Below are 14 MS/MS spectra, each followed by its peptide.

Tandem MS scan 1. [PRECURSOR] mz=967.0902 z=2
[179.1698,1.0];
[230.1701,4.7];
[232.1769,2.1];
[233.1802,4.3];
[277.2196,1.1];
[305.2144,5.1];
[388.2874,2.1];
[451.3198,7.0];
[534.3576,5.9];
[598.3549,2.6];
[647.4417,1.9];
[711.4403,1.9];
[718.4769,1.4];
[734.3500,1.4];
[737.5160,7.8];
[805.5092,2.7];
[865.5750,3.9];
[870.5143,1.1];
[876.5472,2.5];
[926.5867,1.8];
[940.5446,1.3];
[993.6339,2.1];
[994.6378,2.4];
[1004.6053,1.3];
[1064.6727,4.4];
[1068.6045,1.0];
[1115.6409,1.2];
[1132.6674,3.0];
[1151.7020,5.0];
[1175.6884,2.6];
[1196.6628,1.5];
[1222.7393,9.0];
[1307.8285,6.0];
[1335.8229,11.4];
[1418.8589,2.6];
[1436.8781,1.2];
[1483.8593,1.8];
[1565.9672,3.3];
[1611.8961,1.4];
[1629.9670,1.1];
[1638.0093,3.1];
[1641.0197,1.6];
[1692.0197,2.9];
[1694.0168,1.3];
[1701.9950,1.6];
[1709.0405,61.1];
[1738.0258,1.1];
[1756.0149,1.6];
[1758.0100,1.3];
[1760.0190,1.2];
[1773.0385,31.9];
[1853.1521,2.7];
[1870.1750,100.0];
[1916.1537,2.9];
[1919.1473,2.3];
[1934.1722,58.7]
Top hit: (+304.21)-K(+304.21)QQASAIM(+15.99)K(+304.21) 0.90
Precursor error: +0.5 ppm
Peak identities: 305.2144 cleaved tag, 451.3198 y1, 534.3576 y2-64, 598.3549 y2, 647.4417 y3-64, 711.4403 y3, 718.4769 y4-64, 737.5160 b1, 805.5092 y5-64, 865.5750 b2, 876.5472 y6-64, 940.5446 y6, 993.6339 b3, 994.6378 b3 isotope, 1004.6053 y7-64, 1064.6727 b4, 1068.6045 y7, 1132.6674 y8-64, 1151.7020 b5, 1196.6628 y8, 1222.7393 b6, 1307.8285 a7, 1335.8229 b7, 1418.8589 b8-64

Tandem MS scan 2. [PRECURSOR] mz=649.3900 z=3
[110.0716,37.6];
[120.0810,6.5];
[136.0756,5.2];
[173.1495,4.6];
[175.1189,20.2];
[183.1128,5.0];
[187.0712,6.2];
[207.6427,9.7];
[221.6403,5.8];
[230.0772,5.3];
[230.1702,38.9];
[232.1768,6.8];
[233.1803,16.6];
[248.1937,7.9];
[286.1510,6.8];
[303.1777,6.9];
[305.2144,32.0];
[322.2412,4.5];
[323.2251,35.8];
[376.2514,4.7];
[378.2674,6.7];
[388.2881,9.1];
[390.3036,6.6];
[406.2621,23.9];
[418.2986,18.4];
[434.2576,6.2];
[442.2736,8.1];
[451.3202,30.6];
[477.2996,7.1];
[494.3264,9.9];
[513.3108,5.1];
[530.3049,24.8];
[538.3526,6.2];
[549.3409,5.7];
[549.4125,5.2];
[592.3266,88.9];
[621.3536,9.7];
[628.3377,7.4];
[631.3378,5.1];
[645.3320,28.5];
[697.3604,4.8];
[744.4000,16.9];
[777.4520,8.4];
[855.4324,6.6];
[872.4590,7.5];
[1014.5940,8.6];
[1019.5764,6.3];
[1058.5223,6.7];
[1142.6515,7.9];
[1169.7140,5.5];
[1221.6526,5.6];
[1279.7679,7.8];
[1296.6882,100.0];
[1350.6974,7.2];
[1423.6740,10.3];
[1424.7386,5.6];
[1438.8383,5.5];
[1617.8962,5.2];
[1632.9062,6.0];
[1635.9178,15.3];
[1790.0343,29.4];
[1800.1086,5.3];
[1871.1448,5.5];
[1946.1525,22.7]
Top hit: (+304.21)-LMIDGDK(+304.21)NK(+304.21) 0.90
Precursor error: -0.3 ppm
Peak identities: 305.2144 cleaved tag, 390.3036 a1, 418.2986 b1, 451.3202 y1, 549.3409 b2, 777.4520 b4, 1169.7140 y5, 1946.1525 precursor

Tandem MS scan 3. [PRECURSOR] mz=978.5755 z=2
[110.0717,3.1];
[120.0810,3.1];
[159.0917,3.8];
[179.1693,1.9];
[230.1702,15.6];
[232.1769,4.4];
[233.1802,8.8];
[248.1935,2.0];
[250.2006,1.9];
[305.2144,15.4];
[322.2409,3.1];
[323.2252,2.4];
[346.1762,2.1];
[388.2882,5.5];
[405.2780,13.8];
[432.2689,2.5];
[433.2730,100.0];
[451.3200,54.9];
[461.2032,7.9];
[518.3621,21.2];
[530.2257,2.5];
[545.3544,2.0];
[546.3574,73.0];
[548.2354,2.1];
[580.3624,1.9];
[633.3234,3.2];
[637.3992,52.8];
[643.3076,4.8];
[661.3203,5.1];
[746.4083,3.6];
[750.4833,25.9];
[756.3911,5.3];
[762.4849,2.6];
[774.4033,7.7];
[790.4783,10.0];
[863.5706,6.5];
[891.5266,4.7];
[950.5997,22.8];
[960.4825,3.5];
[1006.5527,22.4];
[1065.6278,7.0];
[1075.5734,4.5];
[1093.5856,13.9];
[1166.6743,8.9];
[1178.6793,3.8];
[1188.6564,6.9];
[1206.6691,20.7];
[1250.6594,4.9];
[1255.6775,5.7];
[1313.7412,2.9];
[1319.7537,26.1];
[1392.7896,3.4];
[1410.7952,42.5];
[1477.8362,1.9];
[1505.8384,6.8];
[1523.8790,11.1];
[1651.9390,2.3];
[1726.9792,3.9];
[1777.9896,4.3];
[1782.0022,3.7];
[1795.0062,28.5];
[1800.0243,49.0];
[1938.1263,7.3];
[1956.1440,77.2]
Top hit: (+304.21)-QLPFTDSLLWK(+304.21) 0.99
Precursor error: -0.7 ppm
Peak identities: 120.0810 Imm-F, 159.0917 Imm-W, 305.2144 cleaved tag, 346.1762 int PFT, 405.2780 a1, 433.2730 b1, 451.3200 y1, 461.2032 int PFTD, 518.3621 a2, 546.3574 b2, 548.2354 int PFTDS, 637.3992 y2, 661.3203 int PFTDSL, 750.4833 y3, 762.4849 a4, 790.4783 b4, 863.5706 y4, 891.5266 b5, 950.5997 y5, 1006.5527 b6, 1065.6278 y6, 1075.5734 b7-18, 1093.5856 b7, 1166.6743 y7, 1178.6793 a8, 1188.6564 b8-18, 1206.6691 b8, 1313.7412 y8, 1319.7537 b9, 1392.7896 y9-18, 1410.7952 y9, 1477.8362 a10, 1505.8384 b10, 1523.8790 y10, 1956.1440 precursor

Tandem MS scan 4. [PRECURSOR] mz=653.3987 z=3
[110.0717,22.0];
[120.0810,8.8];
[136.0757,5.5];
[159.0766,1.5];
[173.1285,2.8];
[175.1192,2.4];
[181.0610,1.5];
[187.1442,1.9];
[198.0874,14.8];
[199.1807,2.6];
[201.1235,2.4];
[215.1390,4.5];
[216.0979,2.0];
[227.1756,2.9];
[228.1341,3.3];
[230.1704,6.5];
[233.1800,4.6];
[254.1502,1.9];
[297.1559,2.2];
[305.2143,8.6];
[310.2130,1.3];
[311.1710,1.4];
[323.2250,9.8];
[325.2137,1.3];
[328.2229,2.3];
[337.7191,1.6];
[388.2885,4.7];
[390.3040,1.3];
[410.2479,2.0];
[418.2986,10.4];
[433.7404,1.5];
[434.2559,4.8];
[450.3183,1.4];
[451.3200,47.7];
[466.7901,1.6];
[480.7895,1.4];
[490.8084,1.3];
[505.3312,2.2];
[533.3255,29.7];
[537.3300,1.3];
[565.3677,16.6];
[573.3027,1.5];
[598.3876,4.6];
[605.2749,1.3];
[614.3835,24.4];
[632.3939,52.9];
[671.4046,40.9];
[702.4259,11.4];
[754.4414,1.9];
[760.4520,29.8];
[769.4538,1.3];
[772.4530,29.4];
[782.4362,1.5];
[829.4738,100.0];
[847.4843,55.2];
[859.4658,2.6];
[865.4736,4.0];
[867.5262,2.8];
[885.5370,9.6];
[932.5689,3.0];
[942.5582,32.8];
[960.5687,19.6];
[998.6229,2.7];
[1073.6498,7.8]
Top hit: (+304.21)-EVVQSLLLTGYK(+304.21) 0.99
Precursor error: -0.1 ppm
Peak identities: 136.0757 Imm-Y, 159.0766 int TG, 173.1285 int SL-28, 187.1442 int LT-28, 198.0874 int QS-18, 199.1807 int LL-28, 201.1235 int SL, 215.1390 int LT, 216.0979 int QS, 227.1756 int LL, 228.1341 int VQ, 305.2143 cleaved tag, 310.2130 int LLT-18, 328.2229 int LLT, 434.2559 b1, 451.3200 y1, 490.8084 y6-18^2, 505.3312 a2, 533.3255 b2, 614.3835 y2, 632.3939 b3, 671.4046 y3, 754.4414 y4-18, 760.4520 b4, 772.4530 y4, 829.4738 b5-18, 847.4843 b5, 867.5262 y5-18, 885.5370 y5, 932.5689 a6, 942.5582 b6-18, 960.5687 b6, 998.6229 y6, 1073.6498 b7

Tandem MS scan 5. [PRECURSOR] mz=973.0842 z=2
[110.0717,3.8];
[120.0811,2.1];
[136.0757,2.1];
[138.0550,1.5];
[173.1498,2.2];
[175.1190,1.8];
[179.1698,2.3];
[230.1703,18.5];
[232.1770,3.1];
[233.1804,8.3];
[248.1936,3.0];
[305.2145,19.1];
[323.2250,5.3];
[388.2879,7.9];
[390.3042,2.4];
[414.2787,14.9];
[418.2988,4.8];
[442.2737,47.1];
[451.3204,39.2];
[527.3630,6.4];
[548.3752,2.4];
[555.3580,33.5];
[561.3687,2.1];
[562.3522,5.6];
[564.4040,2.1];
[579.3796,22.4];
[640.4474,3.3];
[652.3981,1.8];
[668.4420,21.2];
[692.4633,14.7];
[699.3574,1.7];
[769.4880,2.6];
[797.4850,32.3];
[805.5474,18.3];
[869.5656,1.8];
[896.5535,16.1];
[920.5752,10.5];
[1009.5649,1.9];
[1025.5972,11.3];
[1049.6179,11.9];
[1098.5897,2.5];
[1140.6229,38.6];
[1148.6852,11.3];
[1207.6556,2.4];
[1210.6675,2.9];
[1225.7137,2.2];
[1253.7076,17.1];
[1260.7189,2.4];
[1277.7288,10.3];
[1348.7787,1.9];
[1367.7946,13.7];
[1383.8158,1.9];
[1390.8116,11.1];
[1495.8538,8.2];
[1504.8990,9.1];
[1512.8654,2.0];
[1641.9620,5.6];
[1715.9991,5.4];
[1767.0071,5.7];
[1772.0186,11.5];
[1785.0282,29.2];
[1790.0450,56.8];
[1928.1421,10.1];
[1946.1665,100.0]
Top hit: (+304.21)-HLLEVEDLLQK(+304.21) 0.99
Precursor error: -0.1 ppm
Peak identities: 110.0717 Imm-H, 305.2145 cleaved tag, 414.2787 a1, 442.2737 b1, 451.3204 y1, 527.3630 a2, 555.3580 b2, 561.3687 y2-18, 562.3522 y2-17, 579.3796 y2, 640.4474 a3, 668.4420 b3, 692.4633 y3, 769.4880 a4, 797.4850 b4, 805.5474 y4, 896.5535 b5, 920.5752 y5, 1025.5972 b6, 1049.6179 y6, 1140.6229 b7, 1148.6852 y7, 1225.7137 a8, 1253.7076 b8, 1277.7288 y8, 1348.7787 b9-18, 1390.8116 y9

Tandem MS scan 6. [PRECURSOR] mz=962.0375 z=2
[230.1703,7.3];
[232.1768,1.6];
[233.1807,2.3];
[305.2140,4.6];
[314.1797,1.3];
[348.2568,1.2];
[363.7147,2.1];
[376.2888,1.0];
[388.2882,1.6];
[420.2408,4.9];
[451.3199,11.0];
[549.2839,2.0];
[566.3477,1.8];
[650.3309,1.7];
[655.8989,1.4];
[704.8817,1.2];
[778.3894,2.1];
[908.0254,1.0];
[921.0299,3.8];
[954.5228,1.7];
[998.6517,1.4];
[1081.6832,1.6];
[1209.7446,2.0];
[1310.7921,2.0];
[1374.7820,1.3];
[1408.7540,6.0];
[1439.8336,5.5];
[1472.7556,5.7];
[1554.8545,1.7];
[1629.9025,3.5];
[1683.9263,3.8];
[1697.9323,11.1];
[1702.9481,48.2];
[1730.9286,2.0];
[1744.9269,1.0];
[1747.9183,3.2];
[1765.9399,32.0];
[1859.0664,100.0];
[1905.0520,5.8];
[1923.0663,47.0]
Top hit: (+304.21)-DETGAM(+15.99)K(+304.21)DK(+304.21) 0.90
Precursor error: +0.2 ppm
Peak identities: 305.2140 cleaved tag, 420.2408 b1, 451.3199 y1, 549.2839 b2, 566.3477 y2, 650.3309 b3, 778.3894 b5, 998.6517 y3, 1081.6832 y4-64, 1209.7446 y6-64, 1310.7921 y7-64, 1374.7820 y7, 1408.7540 b8-64, 1439.8336 y8-64, 1472.7556 b8, 1923.0663 precursor

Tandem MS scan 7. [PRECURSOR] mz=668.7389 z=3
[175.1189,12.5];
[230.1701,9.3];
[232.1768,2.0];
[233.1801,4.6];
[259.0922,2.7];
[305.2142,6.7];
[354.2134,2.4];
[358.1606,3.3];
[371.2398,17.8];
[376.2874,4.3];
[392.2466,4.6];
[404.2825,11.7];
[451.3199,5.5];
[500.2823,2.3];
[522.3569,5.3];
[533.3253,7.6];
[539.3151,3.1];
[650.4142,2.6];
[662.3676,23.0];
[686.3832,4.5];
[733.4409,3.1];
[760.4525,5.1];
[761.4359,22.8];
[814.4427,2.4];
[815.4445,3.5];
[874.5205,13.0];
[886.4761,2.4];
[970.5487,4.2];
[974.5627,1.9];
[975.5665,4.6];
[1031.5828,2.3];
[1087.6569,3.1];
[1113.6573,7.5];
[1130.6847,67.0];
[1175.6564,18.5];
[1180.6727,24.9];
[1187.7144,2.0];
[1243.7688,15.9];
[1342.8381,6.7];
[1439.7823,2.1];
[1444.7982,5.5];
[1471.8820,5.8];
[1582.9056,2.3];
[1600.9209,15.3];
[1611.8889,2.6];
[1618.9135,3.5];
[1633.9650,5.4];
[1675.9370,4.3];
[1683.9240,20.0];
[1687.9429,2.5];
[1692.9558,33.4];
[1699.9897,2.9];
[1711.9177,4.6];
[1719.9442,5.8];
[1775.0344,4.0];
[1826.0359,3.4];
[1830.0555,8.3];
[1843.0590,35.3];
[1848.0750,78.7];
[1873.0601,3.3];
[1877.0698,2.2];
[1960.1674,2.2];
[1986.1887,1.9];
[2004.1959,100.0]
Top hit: (+304.21)-VEEVIPTK(+304.21)EPVR 0.99
Precursor error: +1.8 ppm
Peak identities: 175.1189 y1, 305.2142 cleaved tag, 354.2134 y3-17, 358.1606 int EEV, 371.2398 y3, 376.2874 a1, 404.2825 b1, 500.2823 y4, 533.3253 b2, 662.3676 b3, 733.4409 a4, 760.4525 int PTK(+304.21)E, 761.4359 b4, 874.5205 b5, 1113.6573 y7-17, 1130.6847 y7, 1243.7688 y8, 1342.8381 y9, 1471.8820 y10, 1582.9056 y11-18, 1600.9209 y11, 1633.9650 b9, 2004.1959 precursor

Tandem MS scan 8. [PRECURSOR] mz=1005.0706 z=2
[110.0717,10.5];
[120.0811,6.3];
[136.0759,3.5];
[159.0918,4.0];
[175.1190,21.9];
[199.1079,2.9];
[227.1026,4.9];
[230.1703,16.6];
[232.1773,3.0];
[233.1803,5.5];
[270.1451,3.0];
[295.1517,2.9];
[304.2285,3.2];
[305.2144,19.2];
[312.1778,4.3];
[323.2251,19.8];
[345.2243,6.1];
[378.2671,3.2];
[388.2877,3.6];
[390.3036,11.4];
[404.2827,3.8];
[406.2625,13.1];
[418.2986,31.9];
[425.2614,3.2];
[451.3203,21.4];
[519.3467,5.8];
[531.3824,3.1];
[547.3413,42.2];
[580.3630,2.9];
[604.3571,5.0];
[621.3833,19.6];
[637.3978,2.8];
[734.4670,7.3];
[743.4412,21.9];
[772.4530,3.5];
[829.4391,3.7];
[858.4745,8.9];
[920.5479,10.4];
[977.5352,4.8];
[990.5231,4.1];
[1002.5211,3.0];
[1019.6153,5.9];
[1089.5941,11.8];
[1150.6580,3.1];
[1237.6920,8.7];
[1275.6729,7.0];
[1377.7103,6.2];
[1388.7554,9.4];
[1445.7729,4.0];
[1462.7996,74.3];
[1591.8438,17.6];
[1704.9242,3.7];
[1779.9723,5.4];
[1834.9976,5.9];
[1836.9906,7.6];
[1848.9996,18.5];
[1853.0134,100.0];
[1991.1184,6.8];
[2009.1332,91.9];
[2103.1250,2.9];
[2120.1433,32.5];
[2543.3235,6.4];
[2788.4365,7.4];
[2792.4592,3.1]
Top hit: (+304.21)-LEPQSMVWLPVLHR 0.99
Precursor error: +0.7 ppm
Peak identities: 110.0717 Imm-H, 159.0918 Imm-W, 175.1190 y1, 199.1079 int EP-28, 227.1026 int EP, 295.1517 y2-17, 305.2144 cleaved tag, 312.1778 y2, 390.3036 a1, 418.2986 b1, 425.2614 y3, 519.3467 a2, 547.3413 b2, 604.3571 y5-17, 621.3833 y5, 734.4670 y6, 772.4530 b4, 920.5479 y7, 990.5231 b6, 1019.6153 y8, 1089.5941 b7, 1150.6580 y9, 1237.6920 y10, 1275.6729 b8, 1388.7554 b9, 1445.7729 y12-17, 1462.7996 y12, 1591.8438 y13, 2009.1332 precursor

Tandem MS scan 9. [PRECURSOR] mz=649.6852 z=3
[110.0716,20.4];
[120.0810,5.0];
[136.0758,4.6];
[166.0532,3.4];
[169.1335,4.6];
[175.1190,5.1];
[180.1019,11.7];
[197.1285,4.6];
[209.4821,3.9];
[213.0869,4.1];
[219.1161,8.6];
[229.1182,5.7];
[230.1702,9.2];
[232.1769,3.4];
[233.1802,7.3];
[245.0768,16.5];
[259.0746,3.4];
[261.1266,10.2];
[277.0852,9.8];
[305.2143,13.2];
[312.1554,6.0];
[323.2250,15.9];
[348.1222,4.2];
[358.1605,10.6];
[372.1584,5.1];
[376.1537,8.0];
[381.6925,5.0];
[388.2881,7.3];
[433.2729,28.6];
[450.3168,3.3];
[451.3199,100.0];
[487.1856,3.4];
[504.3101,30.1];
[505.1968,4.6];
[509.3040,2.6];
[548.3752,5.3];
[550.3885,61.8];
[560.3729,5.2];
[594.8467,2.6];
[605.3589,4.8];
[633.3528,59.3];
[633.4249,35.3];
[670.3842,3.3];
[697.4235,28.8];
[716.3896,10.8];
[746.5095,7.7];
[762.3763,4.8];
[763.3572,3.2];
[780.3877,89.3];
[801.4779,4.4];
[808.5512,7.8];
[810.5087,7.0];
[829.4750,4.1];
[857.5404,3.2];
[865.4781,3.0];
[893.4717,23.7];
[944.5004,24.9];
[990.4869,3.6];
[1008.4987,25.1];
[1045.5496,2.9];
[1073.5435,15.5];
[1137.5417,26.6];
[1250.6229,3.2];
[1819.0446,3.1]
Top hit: (+304.21)-QAEM(+15.99)LDELM(+15.99)VK(+304.21) 0.99
Precursor error: -0.6 ppm
Peak identities: 229.1182 int LD, 245.0768 int DE, 259.0746 int EM(+15.99)-18, 261.1266 int M(+15.99)L, 277.0852 int EM(+15.99), 305.2143 cleaved tag, 348.1222 int AEM(+15.99), 358.1605 int LDE, 376.1537 int M(+15.99)LD, 433.2729 b1, 451.3199 y1, 504.3101 b2, 505.1968 int EM(+15.99)LD, 550.3885 y2, 605.3589 a3, 633.3528 b3, 633.4249 y3-64, 697.4235 y3, 716.3896 b4-64, 746.5095 y4-64, 762.3763 b4-18, 763.3572 b4-17, 780.3877 b4, 810.5087 y4, 829.4750 b5-64, 865.4781 a5, 893.4717 b5, 944.5004 b6-64, 990.4869 b6-18, 1008.4987 b6, 1073.5435 b7-64, 1137.5417 b7, 1250.6229 b8

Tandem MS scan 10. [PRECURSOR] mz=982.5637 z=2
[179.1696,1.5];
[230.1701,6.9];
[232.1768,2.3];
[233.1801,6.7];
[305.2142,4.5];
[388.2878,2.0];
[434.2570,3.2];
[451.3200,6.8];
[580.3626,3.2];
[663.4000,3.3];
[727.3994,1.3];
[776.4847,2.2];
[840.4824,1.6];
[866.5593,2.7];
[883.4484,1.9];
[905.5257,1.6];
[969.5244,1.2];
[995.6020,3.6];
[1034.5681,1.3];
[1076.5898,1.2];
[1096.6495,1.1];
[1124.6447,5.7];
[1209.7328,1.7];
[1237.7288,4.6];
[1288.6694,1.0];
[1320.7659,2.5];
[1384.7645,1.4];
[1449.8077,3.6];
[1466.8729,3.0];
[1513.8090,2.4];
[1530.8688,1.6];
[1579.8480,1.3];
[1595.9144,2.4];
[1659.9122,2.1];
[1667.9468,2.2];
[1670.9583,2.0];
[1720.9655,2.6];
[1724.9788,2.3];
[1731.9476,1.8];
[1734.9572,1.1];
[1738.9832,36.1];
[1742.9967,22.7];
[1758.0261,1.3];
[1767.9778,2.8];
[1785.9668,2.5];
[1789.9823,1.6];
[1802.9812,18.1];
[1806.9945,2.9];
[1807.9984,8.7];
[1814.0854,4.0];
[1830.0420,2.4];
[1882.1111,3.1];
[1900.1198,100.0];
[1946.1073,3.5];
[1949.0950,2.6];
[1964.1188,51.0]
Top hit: (+304.21)-EK(+304.21)EELM(+15.99)EK(+304.21) 0.90
Precursor error: +0.6 ppm
Peak identities: 305.2142 cleaved tag, 434.2570 b1, 451.3200 y1, 580.3626 y2, 663.4000 y3-64, 727.3994 y3, 776.4847 y4-64, 840.4824 y4, 866.5593 b2, 905.5257 y5-64, 969.5244 y5, 995.6020 b3, 1034.5681 y6-64, 1096.6495 a4, 1124.6447 b4, 1209.7328 a5, 1237.7288 b5, 1320.7659 b6-64, 1384.7645 b6, 1449.8077 b7-64, 1466.8729 y7-64, 1513.8090 b7, 1530.8688 y7, 1964.1188 precursor

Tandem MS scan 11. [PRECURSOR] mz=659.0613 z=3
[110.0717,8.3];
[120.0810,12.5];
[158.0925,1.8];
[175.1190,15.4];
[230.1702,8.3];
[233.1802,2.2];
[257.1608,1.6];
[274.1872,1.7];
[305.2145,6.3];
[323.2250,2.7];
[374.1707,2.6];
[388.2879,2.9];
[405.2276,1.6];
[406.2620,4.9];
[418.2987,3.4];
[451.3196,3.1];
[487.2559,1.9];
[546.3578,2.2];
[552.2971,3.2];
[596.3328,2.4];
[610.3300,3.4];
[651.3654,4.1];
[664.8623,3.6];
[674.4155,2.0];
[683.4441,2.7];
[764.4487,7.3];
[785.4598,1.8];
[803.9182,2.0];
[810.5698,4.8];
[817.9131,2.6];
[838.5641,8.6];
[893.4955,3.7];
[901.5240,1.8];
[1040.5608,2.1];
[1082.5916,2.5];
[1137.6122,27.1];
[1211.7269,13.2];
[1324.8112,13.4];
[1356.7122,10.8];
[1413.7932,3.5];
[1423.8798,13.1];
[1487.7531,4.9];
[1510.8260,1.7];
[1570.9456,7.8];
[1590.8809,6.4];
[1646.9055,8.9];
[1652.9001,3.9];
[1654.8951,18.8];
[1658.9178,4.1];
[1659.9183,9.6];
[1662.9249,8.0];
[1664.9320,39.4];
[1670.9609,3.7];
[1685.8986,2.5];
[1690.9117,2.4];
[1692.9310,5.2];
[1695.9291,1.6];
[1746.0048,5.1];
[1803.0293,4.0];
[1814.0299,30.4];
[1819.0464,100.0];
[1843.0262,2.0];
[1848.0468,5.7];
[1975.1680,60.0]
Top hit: (+304.21)-TK(+304.21)PFEIVFMVR 0.99
Precursor error: -0.1 ppm
Peak identities: 120.0810 Imm-F, 158.0925 y1-17, 175.1190 y1, 257.1608 y2-17, 274.1872 y2, 305.2145 cleaved tag, 374.1707 int PFE, 405.2276 y3, 406.2620 b1, 487.2559 int PFEI, 552.2971 y4, 651.3654 y5, 764.4487 y6, 785.4598 y10^2, 810.5698 a2, 838.5641 b2, 893.4955 y7, 1040.5608 y8, 1137.6122 y9, 1211.7269 b5, 1324.8112 b6, 1423.8798 b7, 1570.9456 b8, 1975.1680 precursor

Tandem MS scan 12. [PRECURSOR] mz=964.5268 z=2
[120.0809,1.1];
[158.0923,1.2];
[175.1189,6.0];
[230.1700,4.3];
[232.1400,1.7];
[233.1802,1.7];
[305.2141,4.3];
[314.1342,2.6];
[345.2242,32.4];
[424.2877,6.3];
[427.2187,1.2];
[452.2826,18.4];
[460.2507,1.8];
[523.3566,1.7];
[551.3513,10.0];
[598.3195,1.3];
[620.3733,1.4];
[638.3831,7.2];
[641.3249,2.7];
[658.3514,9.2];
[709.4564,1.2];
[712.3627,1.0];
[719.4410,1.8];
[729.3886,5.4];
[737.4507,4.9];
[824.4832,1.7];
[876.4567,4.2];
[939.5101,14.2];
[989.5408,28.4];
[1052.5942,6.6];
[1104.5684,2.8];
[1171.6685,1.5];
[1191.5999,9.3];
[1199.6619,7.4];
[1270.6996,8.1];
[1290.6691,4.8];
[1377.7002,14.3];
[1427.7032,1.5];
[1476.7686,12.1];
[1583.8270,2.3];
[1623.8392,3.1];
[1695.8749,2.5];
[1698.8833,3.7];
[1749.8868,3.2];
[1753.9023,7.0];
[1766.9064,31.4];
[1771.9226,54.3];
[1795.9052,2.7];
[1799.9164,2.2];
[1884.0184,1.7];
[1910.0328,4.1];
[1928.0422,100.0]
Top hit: (+304.21)-FVSVSDLFAPTDLGR 0.99
Precursor error: +0.8 ppm
Peak identities: 120.0809 Imm-F, 158.0923 y1-17, 175.1189 y1, 232.1400 y2, 305.2141 cleaved tag, 314.1342 int PTD, 345.2242 y3, 424.2877 a1, 427.2187 int PTDL, 452.2826 b1, 460.2507 y4, 523.3566 a2, 551.3513 b2, 620.3733 b3-18, 638.3831 b3, 641.3249 y6-17, 658.3514 y6, 709.4564 a4, 712.3627 y7-17, 719.4410 b4-18, 729.3886 y7, 737.4507 b4, 824.4832 b5, 876.4567 y8, 939.5101 b6, 989.5408 y9, 1052.5942 b7, 1104.5684 y10, 1171.6685 a8, 1191.5999 y11, 1199.6619 b8, 1270.6996 b9, 1290.6691 y12, 1377.7002 y13, 1476.7686 y14, 1583.8270 b12, 1928.0422 precursor

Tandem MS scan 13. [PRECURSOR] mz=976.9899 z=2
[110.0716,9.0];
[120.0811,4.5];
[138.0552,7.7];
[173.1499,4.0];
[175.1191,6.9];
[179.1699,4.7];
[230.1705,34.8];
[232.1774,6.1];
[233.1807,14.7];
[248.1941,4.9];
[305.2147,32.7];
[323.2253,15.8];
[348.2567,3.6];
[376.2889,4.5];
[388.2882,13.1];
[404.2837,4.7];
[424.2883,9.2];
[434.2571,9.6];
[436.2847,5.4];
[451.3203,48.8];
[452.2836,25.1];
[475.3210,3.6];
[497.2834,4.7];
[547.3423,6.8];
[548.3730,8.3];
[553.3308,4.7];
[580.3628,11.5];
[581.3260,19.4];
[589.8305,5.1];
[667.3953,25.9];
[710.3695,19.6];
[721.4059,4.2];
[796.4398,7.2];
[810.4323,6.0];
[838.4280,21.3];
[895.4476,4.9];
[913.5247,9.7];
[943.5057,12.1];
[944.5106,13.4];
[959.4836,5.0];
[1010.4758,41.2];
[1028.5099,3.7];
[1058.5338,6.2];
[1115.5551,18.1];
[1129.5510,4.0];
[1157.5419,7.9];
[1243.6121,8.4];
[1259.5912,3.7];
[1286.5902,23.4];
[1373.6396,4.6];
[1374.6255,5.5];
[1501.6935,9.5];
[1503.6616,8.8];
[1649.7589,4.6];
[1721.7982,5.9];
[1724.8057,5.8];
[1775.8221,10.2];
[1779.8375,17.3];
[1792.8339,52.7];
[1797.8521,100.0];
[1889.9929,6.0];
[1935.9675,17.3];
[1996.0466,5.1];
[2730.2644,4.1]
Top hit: (+304.21)-FEEQGDFESEK(+304.21) 0.99
Precursor error: -0.4 ppm
Peak identities: 120.0811 Imm-F, 305.2147 cleaved tag, 424.2883 a1, 451.3203 y1, 452.2836 b1, 553.3308 a2, 580.3628 y2, 581.3260 b2, 667.3953 y3, 710.3695 b3, 796.4398 y4, 810.4323 a4, 838.4280 b4, 895.4476 b5, 943.5057 y5, 944.5106 y5 isotope, 1010.4758 b6, 1058.5338 y6, 1115.5551 y7, 1129.5510 a7, 1157.5419 b7, 1243.6121 y8, 1286.5902 b8, 1501.6935 y10

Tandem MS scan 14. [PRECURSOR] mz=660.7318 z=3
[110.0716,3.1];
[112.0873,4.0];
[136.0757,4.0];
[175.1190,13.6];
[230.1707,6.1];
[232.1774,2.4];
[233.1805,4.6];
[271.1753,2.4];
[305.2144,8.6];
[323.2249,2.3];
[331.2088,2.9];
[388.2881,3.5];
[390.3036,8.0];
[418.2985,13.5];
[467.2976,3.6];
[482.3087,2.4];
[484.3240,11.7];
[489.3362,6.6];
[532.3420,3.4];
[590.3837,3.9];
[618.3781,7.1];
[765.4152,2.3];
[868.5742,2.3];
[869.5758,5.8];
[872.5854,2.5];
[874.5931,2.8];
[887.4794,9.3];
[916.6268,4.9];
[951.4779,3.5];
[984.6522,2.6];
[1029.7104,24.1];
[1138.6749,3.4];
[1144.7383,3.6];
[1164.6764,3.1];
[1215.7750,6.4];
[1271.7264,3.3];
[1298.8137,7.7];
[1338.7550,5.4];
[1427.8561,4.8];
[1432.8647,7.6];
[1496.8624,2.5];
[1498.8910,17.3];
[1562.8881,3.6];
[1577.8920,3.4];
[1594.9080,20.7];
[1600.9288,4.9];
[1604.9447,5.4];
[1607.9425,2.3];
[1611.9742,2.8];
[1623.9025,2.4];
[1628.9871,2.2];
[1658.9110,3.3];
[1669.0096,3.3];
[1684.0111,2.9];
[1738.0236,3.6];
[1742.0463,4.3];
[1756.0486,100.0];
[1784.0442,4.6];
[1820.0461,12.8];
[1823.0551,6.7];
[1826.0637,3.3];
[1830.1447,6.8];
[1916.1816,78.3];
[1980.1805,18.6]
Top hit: (+304.21)-IAEM(+15.99)ADIK(+304.21)PVLR 0.99
Precursor error: +0.1 ppm
Peak identities: 112.0873 Imm-R-17, 175.1190 y1, 271.1753 y2-17, 305.2144 cleaved tag, 390.3036 a1, 418.2985 b1, 467.2976 y4-17, 484.3240 y4, 489.3362 b2, 590.3837 a3, 618.3781 b3, 765.4152 b4, 887.4794 b6-64, 916.6268 y5, 951.4779 b6, 1029.7104 y6, 1144.7383 y7, 1215.7750 y8, 1298.8137 y9-64, 1427.8561 y10-64, 1432.8647 b8-64, 1496.8624 b8, 1498.8910 y11-64, 1562.8881 y11, 1628.9871 b10-64, 1980.1805 precursor

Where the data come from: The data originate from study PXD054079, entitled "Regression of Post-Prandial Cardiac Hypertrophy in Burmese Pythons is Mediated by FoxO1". The sample under study is from Python bivittatus. Digestion was done with trypsin. Measured on Q Exactive HF-X. Fragment m/z values are singly charged equivalents where a charge could be assigned, and as recorded otherwise.